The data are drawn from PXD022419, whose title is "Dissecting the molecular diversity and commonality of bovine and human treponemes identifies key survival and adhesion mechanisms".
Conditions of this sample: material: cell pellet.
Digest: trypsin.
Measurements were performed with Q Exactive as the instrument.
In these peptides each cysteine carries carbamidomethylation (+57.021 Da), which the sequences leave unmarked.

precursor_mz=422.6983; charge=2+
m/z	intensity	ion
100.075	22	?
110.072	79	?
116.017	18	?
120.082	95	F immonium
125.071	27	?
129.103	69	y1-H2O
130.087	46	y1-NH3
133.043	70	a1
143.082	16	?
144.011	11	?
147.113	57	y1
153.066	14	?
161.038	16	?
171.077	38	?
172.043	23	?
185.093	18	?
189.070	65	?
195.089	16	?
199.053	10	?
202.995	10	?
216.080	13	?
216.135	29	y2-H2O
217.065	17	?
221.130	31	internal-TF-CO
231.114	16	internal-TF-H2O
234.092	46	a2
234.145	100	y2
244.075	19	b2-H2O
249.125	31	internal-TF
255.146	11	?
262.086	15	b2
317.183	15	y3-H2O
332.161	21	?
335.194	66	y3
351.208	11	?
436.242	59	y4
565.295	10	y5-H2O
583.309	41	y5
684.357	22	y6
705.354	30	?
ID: CTFTTSK (almost certain, 99%)
Elemental formula: C35H57N9O13S | Calculated mass: 843.3797 Da | Precursor mass error: +2.8 ppm | Share of listed intensity explained: 63% | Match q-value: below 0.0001 | Protein match: Trigger factor (tig, A0AAE6M8H5) | Neutral mass: 843.382 Da | Order not fixed by the main ion series: none